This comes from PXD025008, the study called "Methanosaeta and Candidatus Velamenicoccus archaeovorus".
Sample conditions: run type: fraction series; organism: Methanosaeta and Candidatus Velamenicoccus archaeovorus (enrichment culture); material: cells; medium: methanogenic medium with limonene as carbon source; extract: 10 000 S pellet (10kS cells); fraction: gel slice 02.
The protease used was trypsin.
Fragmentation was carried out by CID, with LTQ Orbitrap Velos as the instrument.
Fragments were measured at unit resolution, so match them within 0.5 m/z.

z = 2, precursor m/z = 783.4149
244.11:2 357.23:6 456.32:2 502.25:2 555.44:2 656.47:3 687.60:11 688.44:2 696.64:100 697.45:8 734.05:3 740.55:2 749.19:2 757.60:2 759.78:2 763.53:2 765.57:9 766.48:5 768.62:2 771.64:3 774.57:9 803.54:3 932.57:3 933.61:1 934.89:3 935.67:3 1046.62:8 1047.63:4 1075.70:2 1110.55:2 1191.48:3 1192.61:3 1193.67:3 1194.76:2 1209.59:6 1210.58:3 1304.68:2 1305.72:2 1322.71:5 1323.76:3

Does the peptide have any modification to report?
No, none.

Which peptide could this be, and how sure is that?
1) SSPTFNEFTVVLPK [confident]

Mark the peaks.
357.23 is y3 | 456.32 is y4 | 502.25 is b5-H2O | 555.44 is y5 | 656.47 is y6 | 687.60 is y12-H2O^2 | 696.64 is y12^2 | 774.57 is p-H2O^2 | 803.54 is y7 | 932.57 is y8 | 933.61 is y8 iso1 | 1046.62 is y9 | 1047.63 is y9 iso1 | 1110.55 is b10 | 1191.48 is b11-H2O | 1209.59 is b11 | 1210.58 is b11 iso1 | 1304.68 is b12-H2O | 1305.72 is b12-NH3 | 1322.71 is b12 | 1323.76 is b12 iso1

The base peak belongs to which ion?
m/z 696.64 represents y12^2, namely the last 12 residues (PTFNEFTVVLPK), charge 2+.

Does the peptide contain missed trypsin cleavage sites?
Count: 0.

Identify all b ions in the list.
b10, b11 and b12.